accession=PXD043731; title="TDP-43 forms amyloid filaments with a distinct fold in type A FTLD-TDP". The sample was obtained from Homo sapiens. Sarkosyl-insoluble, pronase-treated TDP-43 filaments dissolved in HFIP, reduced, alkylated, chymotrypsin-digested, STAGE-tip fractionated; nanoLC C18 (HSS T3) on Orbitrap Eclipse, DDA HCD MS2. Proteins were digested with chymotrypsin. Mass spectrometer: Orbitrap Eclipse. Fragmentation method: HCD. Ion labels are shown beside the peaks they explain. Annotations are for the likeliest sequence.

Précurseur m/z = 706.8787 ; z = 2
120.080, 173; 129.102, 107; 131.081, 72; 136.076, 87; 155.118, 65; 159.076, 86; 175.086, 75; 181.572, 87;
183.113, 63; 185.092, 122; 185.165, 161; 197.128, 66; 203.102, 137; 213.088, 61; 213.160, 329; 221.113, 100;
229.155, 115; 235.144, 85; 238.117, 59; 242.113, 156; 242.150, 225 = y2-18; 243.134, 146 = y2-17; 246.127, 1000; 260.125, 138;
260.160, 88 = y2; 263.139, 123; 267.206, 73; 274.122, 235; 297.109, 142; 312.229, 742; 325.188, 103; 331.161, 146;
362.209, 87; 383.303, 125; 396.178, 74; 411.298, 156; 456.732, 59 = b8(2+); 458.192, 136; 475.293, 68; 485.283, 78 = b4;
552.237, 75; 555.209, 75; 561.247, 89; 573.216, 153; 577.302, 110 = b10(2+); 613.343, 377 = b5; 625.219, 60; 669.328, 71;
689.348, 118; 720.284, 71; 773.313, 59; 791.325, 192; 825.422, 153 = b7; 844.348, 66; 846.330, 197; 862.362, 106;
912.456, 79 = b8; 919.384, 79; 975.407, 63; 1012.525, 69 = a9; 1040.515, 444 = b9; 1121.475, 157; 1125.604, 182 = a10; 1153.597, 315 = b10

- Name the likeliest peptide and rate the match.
  RTLNQPDSQLQL, 99%